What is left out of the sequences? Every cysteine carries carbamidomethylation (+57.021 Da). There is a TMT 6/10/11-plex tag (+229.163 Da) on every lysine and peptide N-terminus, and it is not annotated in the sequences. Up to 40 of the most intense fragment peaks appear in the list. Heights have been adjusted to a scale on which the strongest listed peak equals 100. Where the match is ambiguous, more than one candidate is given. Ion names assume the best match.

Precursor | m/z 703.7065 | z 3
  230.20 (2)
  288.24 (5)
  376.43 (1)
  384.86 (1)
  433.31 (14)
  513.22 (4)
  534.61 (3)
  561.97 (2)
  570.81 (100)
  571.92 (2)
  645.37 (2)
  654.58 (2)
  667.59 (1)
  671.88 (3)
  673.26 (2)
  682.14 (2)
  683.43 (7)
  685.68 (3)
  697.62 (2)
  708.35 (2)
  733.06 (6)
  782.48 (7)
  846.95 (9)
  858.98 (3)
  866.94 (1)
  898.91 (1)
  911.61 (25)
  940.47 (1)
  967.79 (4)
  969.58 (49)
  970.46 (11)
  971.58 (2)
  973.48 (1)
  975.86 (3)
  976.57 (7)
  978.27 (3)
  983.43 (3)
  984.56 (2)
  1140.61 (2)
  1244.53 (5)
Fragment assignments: 288.24 -> y2 | 645.37 -> y5 | 969.58 -> y8 | 1244.53 -> y10 | 858.98 -> y12++ | 433.31 -> b3++ | 513.22 -> b4++ | 1140.61 -> b5 | 570.81 -> b5++ | 683.43 -> b7++ | 733.06 -> b8++ | 782.48 -> b9++ | 846.95 -> b10++ | 911.61 -> b11++ | 970.46 -> y8 isotope
Possible identities:
#1 YKDCDPQVVEEIR (prob. 99%)
Error: -0.1 ppm
Share of listed intensity explained: 81%
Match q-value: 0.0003
Source protein: Meiotic nuclear division protein 1 homolog (MND1, Q9BWT6)
Protein positions: 144-156
Observed mass: 2108.098 Da
Order not fixed by the main ion series: K2-D3, P6-Q7, I12-R13

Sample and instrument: Organism of origin: Homo sapiens. Recorded for this sample: fraction: 18. The protease here was trypsin. Instrument and fragmentation method: Orbitrap Fusion Lumos, CID. The fragment scans are low resolution (about ±0.5 m/z).